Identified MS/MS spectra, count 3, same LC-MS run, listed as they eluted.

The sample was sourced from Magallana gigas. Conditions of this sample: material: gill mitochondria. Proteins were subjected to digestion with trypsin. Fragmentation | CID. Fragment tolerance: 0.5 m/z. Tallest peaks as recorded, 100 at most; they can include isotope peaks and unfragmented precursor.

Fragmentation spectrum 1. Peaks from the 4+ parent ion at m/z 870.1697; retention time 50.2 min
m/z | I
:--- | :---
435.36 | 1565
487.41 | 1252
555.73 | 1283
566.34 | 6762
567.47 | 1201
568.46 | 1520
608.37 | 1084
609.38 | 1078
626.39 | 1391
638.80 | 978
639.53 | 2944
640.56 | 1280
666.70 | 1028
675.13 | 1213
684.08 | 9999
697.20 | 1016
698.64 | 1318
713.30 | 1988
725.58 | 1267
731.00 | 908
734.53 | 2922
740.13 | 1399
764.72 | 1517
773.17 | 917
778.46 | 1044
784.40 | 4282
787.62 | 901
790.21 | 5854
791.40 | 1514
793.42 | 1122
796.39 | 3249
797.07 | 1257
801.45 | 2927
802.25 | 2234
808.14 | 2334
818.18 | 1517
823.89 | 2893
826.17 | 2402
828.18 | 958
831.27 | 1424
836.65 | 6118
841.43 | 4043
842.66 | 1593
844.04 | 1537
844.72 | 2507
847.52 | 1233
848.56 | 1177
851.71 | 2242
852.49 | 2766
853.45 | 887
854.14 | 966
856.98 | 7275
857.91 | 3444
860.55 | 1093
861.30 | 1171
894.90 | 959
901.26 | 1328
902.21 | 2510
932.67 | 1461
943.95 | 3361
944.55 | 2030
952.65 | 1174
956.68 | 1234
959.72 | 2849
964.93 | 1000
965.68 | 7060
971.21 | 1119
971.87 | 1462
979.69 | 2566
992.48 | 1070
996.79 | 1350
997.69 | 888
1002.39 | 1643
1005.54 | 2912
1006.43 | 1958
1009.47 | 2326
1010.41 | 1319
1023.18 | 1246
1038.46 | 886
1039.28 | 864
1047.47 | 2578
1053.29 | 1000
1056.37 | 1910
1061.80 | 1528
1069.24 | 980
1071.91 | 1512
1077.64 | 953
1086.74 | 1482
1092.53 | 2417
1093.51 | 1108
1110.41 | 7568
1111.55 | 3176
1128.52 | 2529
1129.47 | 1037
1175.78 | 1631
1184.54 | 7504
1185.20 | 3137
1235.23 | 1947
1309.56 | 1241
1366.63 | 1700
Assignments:
- 684.08: y13^2
- 1110.41: b10
- 1184.54: y23^2 or b23^2
- 566.34: y5
- 836.65: y16^2
- 841.43: y7
- 943.95: y18^2
- 979.69: y19^2
- 1092.53: b10-H2O
- 1009.47: b9
- 713.30: y6
- 1235.23: y24^2
- 1366.63: y13
- 932.67: b18^2
- 1010.41: b9 iso1
- 567.47: y5 iso1
- 1093.51: b10-H2O iso1
- 992.48: b9-NH3
Candidates:
1. QQGVYSQFATPQGQASQGFTPGTGNVQM(+15.99)PPPQK (0.90)
Molecular formula: C151H229N43O50S

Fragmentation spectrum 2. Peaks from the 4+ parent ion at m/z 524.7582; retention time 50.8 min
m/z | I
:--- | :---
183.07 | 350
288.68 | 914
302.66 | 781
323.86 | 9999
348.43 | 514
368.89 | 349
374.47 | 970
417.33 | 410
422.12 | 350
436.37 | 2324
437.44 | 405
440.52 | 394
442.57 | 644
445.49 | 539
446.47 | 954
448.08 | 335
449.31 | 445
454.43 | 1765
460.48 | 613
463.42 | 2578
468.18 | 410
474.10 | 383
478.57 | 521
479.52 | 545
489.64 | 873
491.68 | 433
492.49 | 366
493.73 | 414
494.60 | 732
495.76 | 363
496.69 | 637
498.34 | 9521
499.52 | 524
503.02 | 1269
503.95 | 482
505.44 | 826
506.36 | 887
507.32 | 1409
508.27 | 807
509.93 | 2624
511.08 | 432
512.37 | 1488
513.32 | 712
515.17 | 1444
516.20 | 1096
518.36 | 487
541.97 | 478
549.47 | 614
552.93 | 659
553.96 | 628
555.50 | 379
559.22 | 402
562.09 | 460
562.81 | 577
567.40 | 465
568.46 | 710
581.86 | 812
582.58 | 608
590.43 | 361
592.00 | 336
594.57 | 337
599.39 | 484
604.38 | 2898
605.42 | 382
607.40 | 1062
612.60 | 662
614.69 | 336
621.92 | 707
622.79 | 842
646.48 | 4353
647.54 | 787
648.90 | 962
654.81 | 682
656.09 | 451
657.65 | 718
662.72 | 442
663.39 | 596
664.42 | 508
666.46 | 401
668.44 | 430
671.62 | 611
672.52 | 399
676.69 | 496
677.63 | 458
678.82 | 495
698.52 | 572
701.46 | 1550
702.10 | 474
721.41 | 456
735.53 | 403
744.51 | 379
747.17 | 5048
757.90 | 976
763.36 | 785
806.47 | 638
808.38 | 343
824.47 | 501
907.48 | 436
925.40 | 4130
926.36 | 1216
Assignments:
- 498.34: y12^3
- 747.17: y12^2
- 604.38: b5
- 701.46: b6 or b12^2
- 757.90: b13^2
- 648.90: y10^2
- 505.44: b4
- 605.42: b5 iso1
Candidates:
1. NKDFVPVVSHDYIYDER (0.95)
Molecular formula: C95H138N24O30

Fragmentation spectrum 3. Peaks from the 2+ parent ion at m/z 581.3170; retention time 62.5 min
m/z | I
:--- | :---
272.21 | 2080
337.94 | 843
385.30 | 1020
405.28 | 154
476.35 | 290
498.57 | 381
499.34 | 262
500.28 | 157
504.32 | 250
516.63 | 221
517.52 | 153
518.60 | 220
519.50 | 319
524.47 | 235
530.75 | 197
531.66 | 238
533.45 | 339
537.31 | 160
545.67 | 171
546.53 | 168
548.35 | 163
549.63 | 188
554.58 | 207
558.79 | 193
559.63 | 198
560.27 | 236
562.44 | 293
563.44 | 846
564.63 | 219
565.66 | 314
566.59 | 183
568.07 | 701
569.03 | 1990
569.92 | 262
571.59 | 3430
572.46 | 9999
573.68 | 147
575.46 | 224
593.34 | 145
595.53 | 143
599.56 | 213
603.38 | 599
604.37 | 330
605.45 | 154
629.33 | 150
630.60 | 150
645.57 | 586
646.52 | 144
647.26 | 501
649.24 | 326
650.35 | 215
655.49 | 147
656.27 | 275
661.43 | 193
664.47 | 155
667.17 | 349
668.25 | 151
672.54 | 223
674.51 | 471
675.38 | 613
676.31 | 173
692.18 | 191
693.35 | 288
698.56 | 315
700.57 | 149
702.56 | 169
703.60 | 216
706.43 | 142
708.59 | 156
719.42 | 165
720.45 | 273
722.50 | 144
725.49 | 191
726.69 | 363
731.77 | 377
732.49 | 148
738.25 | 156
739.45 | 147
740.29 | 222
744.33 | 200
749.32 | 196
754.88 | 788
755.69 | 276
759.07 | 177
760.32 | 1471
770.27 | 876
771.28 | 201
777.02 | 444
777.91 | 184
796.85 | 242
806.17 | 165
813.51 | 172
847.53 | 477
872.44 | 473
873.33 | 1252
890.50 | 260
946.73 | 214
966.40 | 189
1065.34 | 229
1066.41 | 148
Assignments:
- 572.46: parent-H2O^2
- 272.21: y2
- 760.32: y6 or b7-NH3
- 873.33: b8-NH3
- 385.30: y3 or b4-NH3
- 645.57: y5
- 647.26: b6-NH3
- 847.53: y7
- 872.44: b8-H2O
- 498.57: y4
- 890.50: b8
- 646.52: y5 iso1
Candidates:
1. QSVSDFLIPR (0.99)
Molecular formula: C52H84N14O16